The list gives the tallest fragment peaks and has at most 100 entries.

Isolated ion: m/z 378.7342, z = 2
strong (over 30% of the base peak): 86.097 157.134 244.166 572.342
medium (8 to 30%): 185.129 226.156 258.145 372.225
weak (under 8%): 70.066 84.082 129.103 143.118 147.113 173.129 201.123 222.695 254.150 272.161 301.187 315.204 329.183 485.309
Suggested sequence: AISLGAPK
Confidence: almost certain, 99%
Modified residues: none | Calculated monoisotopic mass: 755.4541 Da | Error: -0.4 ppm | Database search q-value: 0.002 | Protein match: Uncharacterized protein (SMACR_01282, A0A8S8ZXI4) | Location: 99-106 | Measured neutral mass: 755.454 Da | Peptide ends: one end was not made by the enzyme
Marked peaks: 70.066: imm(P); 84.082: imm(K-NH3); 86.097: imm(L/I); 129.103: y(1)-H2O; 147.113: y(1); 157.134: a(2); 173.129: int. IS-CO; 185.129: b(2); 201.123: int. IS; 226.156: y(2)-H2O; 244.166: y(2); 254.150: b(3)-H2O; 258.145: int. SLG; 272.161: b(3); 315.204: y(3); 329.183: int. SLGA; 372.225: y(4); 485.309: y(5); 572.342: y(6)

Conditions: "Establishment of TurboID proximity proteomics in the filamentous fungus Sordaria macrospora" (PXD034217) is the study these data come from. Sampled organism(s): Sordaria macrospora. Sample conditions: material: mycelium; medium: Sordaria Westergaard's medium with 50 nM biotin and 40 mg/L arginine; time: 4 days growth; treatment: biotin boost 10 µM, 30 min; extract: biotin affinity purification (Strep-Tactin). Protease: trypsin. Data were collected on Q Exactive HF. Processing: isotope clusters collapsed and converted to charge 1; other peaks left as measured.